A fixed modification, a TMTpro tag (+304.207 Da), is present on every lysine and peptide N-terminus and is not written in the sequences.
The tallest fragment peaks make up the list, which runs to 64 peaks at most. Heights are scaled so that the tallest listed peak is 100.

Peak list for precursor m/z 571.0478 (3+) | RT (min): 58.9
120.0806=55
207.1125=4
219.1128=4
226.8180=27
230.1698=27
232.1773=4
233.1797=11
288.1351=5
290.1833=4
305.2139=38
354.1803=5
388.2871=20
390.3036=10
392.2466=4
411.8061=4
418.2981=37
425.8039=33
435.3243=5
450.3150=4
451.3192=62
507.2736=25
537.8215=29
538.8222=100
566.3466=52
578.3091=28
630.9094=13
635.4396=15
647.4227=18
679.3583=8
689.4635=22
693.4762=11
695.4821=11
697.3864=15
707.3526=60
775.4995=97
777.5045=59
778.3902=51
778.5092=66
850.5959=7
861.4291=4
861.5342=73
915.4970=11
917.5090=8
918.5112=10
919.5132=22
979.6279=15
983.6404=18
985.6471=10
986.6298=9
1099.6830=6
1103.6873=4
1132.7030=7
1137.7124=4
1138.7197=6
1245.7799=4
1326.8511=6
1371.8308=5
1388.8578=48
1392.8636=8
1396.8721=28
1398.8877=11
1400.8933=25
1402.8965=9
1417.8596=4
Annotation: y1 +K = 451.32, y3 +AL = 635.44, y5 +PE = 861.53, y6^2 +K = 647.42, b1 +L = 418.30, b2 +K = 850.60, b2^2 = 425.80, b6^2 = 630.91, a1 = 390.30, intact tag = 305.21
Assignment: LKPEALK
ID confidence: 0.75
Neutral mass: 1710.122 Da

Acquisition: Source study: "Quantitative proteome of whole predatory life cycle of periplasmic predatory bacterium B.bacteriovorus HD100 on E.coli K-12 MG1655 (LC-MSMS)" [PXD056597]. The material is from Bdellovibrio bacteriovorus HD100. Conditions of this sample: strain: HD100 and K-12 MG1655; material: cell pellet; genotype: wild type; medium: Ca/HEPES buffer. Proteins were subjected to digestion with trypsin. Recorded on Orbitrap Fusion Lumos.